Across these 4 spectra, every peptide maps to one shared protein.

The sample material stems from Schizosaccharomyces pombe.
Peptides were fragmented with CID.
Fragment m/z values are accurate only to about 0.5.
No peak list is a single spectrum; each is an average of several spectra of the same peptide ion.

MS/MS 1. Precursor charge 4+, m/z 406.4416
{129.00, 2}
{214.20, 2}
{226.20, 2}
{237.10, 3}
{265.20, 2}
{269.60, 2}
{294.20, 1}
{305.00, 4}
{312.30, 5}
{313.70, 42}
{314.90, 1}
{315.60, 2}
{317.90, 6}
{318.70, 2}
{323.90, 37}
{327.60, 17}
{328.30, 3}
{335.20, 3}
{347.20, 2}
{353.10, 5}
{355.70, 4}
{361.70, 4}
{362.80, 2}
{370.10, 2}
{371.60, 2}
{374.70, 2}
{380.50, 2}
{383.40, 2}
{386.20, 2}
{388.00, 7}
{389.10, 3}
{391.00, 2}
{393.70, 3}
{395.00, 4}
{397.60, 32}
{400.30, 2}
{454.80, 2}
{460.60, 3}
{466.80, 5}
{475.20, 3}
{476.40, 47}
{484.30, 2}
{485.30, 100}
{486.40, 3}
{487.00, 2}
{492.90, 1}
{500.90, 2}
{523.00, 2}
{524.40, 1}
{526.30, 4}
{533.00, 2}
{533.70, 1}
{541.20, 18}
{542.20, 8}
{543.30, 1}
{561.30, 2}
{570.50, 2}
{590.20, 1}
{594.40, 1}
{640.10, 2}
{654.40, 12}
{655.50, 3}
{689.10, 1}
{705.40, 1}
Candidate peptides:
  KPEEGIYTYDDHR	0.99
Annotation: 226.20 = b2; 312.30 = y2; 323.90 = y7+++; 327.60 = b6++; 476.40 = y7-H2O++; 485.30 = y7++; 541.20 = b5 or b9++; 654.40 = b6; 655.50 = b6 iso1

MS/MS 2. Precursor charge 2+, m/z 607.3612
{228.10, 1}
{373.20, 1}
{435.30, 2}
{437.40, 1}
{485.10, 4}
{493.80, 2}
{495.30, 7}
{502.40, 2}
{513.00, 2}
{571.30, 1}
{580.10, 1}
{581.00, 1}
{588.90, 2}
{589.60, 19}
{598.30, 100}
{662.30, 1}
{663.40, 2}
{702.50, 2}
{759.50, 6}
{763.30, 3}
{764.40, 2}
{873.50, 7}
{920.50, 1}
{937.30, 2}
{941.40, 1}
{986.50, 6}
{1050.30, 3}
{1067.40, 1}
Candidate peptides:
  QVINGLSEIIK	0.99
Annotation: 493.80 = y9++; 495.30 = b5-NH3; 502.40 = y4; 589.60 = y5; 598.30 = precursor-H2O++; 759.50 = y7; 873.50 = y8; 937.30 = b9-NH3; 986.50 = y9

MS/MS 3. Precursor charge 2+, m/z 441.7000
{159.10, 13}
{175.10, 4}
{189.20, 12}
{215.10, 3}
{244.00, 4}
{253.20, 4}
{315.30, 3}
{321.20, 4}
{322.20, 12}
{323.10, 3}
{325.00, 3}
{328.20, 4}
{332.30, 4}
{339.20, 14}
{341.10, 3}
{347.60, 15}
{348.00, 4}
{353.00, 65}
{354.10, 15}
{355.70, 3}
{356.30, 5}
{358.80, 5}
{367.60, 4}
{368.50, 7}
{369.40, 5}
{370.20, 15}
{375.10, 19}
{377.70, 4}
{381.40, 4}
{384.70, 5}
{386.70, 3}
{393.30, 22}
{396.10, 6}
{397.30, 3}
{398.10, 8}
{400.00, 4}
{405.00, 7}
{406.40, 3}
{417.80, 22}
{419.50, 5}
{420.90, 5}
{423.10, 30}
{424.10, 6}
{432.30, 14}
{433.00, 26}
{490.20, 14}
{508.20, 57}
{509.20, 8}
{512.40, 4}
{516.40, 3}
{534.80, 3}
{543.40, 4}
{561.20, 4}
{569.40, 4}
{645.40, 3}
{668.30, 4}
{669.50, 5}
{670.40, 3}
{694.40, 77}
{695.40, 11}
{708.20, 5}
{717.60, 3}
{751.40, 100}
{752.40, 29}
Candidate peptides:
  MGWDAFR	0.99
Annotation: 159.10 = imm. W; 175.10 = y1; 189.20 = b2; 322.20 = y2; 375.10 = b3; 393.30 = y3; 433.00 = precursor-H2O++; 490.20 = b4; 508.20 = y4; 509.20 = y4 iso1; 561.20 = b5; 694.40 = y5; 695.40 = y5 iso1; 751.40 = y6; 752.40 = y6 iso1

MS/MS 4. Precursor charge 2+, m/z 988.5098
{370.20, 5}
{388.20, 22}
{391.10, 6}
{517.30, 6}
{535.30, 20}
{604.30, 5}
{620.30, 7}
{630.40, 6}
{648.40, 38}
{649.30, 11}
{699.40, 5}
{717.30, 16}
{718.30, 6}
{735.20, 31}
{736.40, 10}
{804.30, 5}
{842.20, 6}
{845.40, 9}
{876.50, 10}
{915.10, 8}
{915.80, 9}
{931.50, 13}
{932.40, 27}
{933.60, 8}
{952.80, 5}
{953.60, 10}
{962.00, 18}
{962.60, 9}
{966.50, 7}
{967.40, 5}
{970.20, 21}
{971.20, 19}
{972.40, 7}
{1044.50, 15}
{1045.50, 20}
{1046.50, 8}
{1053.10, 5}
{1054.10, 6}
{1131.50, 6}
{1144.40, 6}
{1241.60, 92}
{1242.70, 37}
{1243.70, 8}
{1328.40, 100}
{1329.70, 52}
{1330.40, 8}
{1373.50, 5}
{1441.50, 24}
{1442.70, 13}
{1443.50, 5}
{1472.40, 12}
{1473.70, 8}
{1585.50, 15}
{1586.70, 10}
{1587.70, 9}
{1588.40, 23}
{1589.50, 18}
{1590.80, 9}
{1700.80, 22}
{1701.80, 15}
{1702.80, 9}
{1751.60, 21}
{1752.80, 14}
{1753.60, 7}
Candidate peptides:
  SHYFISPVLSNQVIDEK	0.99
Annotation: 370.20 = b3-H2O; 388.20 = b3; 391.10 = y3; 517.30 = b4-H2O; 535.30 = b4; 620.30 = a5; 630.40 = b5-H2O; 648.40 = b5; 649.30 = b5 iso1; 717.30 = b6-H2O; 718.30 = b6-H2O iso1; 735.20 = b6; 804.30 = a7; 845.40 = y7; 876.50 = y15++; 931.50 = b8; 932.40 = y8; 933.60 = y8 iso1; 1044.50 = b9; 1045.50 = y9; 1046.50 = y9 iso1; 1131.50 = b10; 1144.40 = y10; 1241.60 = y11; 1242.70 = y11 iso1; 1328.40 = y12; 1373.50 = b12; 1441.50 = y13; 1442.70 = y13 iso1; 1700.80 = b15; 1701.80 = b15 iso1

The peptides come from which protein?
Pentafunctional AROM polypeptide (aro1, Q9P7R0).